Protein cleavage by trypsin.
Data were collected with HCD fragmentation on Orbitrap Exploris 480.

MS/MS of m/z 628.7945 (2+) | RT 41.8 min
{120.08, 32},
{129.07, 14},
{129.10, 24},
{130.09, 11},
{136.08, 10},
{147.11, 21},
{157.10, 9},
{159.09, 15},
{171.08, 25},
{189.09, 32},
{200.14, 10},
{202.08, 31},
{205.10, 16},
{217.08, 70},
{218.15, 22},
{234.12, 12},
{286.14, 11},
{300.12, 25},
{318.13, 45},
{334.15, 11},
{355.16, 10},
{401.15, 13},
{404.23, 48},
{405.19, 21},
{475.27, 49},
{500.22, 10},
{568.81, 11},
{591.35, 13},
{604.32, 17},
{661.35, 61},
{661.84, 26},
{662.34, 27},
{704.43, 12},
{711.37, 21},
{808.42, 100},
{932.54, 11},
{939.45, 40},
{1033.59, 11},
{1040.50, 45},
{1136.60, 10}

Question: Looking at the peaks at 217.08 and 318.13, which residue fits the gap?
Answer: The residue matching the gap of 101.05 is threonine (T), residue mass 101.05.

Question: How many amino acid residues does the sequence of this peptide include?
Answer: Peptide length = 10 residues.

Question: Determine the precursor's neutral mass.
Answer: 1255.574 Da, found by subtracting 1.00728 from the m/z and multiplying the difference by 2.

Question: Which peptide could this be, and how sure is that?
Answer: TDTMFWAWAK
Confidence: near certain, 99%
Close rivals: nothing close

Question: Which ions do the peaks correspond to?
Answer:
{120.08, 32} immonium F,
{129.07, 14} unassigned,
{129.10, 24} y1-H2O,
{130.09, 11} y1-NH3,
{136.08, 10} unassigned,
{147.11, 21} y1,
{157.10, 9} unassigned,
{159.09, 15} immonium W,
{171.08, 25} unassigned,
{189.09, 32} a2,
{200.14, 10} y2-H2O,
{202.08, 31} unassigned,
{205.10, 16} unassigned,
{217.08, 70} b2,
{218.15, 22} y2,
{234.12, 12} unassigned,
{286.14, 11} unassigned,
{300.12, 25} b3-H2O,
{318.13, 45} b3,
{334.15, 11} int(FW),
{355.16, 10} unassigned,
{401.15, 13} unassigned,
{404.23, 48} y3,
{405.19, 21} unassigned,
{475.27, 49} y4,
{500.22, 10} unassigned,
{568.81, 11} unassigned,
{591.35, 13} unassigned,
{604.32, 17} unassigned,
{661.35, 61} y5,
{661.84, 26} unassigned,
{662.34, 27} unassigned,
{704.43, 12} unassigned,
{711.37, 21} unassigned,
{808.42, 100} y6,
{932.54, 11} unassigned,
{939.45, 40} y7,
{1033.59, 11} unassigned,
{1040.50, 45} y8,
{1136.60, 10} unassigned

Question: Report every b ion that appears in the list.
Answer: b2 and b3.

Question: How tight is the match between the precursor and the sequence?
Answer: +3.9 ppm, based on a calculated m/z of 628.7921.

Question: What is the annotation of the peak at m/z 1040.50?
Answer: What appears at m/z 1040.50 is y8, namely the last 8 residues (TMFWAWAK), charge 1+.